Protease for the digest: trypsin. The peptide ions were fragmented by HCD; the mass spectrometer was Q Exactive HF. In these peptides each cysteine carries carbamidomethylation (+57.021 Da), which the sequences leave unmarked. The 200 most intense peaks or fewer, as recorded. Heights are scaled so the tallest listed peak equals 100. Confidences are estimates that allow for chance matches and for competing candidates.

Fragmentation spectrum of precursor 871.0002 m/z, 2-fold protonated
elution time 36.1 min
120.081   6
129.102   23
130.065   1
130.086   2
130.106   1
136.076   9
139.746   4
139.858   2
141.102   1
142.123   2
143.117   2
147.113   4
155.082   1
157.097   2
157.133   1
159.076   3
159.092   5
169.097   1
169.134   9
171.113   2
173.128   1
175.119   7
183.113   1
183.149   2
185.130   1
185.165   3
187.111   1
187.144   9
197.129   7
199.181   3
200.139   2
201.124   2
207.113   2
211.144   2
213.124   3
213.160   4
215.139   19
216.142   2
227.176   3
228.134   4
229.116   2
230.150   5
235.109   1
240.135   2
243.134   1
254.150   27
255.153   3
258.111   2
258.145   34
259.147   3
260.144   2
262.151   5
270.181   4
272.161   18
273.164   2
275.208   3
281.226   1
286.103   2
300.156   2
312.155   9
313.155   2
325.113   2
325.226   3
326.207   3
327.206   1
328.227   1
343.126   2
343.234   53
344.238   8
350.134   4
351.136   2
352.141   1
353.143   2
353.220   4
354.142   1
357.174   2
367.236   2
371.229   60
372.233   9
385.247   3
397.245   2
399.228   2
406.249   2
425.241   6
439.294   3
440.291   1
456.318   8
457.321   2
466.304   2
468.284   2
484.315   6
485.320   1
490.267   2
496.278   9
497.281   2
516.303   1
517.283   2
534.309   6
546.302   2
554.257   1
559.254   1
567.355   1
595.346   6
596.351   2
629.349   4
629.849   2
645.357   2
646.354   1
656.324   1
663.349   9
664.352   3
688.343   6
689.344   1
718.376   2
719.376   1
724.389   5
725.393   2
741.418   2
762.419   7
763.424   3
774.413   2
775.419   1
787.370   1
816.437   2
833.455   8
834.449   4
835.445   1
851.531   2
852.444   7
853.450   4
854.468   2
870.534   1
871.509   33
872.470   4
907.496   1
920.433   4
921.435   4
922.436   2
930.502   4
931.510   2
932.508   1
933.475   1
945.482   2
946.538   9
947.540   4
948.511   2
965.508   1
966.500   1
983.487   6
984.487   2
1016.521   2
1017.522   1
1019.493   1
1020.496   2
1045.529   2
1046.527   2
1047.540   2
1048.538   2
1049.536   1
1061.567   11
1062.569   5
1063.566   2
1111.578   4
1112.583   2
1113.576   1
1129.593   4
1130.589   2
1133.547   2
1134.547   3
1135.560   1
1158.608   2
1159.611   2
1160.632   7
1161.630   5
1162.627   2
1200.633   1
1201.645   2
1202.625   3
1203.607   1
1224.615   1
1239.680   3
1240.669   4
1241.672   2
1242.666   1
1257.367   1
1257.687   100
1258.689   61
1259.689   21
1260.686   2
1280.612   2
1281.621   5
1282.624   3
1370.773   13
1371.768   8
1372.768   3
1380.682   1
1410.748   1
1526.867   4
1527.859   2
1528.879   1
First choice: ITGVIPVDLAVEQMKK
Confidence in the match: firm
Monoisotopic mass: 1739.9855 Da
Backbone bonds with an ion: 14 of 15
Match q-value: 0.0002
Precursor neutral mass: 1739.986 Da
Order taken from the database: I1-T2
Assignments: 129.102 is y(1)-H2O, 130.086 is y(1)-NH3, 130.106 is y(1)-H2O isotope, 143.117 is int. AV-CO, 147.113 is y(1), 157.097 is int. GV, 157.133 is int. LA-CO, 159.076 is int. TG, 171.113 is int. AV, 183.149 is int. IP-CO, 185.130 is int. LA, 185.165 is int. VI-CO, 187.144 is a(2), 197.129 is b(2)-H2O, 211.144 is int. IP, 213.160 is int. VI, 215.139 is b(2), 216.142 is b(2) isotope, 240.135 is int. TGV-H2O, 254.150 is b(3)-H2O, 255.153 is b(3)-H2O isotope, 258.111 is int. EQ, 258.145 is int. TGV, 259.147 is int. TGV isotope, 260.144 is int. MK, 270.181 is int. GVI, 272.161 is b(3), 273.164 is b(3) isotope, 275.208 is y(2), 300.156 is int. DLA, 312.155 is int. PVD, 343.234 is a(4), 344.238 is a(4) isotope, 353.220 is b(4)-H2O, 357.174 is int. VEQ, 367.236 is int. GVIP, 371.229 is b(4), 372.233 is b(4) isotope, 406.249 is y(3), 425.241 is int. IPVD, 456.318 is a(5), 457.321 is a(5) isotope, 466.304 is b(5)-H2O, 484.315 is b(5), 485.320 is b(5) isotope, 496.278 is int. PVDLA, 497.281 is int. PVDLA isotope, 517.283 is y(4)-NH3, 534.309 is y(4), 595.346 is int. PVDLAV, 596.351 is int. PVDLAV isotope, 629.349 is y(11)++, 629.849 is y(11)++ isotope, 663.349 is y(5), 664.352 is y(5) isotope, 762.419 is y(6), 763.424 is y(6) isotope, 833.455 is y(7), 946.538 is y(8), 947.540 is y(8) isotope, 1061.567 is y(9), 1062.569 is y(9) isotope, 1063.566 is y(9) 2nd isotope, 1160.632 is y(10), 1161.630 is y(10) isotope, 1162.627 is y(10) 2nd isotope, 1239.680 is y(11)-H2O, 1240.669 is y(11)-NH3, 1241.672 is y(11)-NH3 isotope, 1242.666 is y(11)-NH3 2nd isotope, 1257.687 is y(11), 1258.689 is y(11) isotope, 1259.689 is y(11) 2nd isotope, 1260.686 is y(11) 3rd isotope, 1370.773 is y(12), 1371.768 is y(12) isotope, 1372.768 is y(12) 2nd isotope, 1526.867 is y(14), 1527.859 is y(14) isotope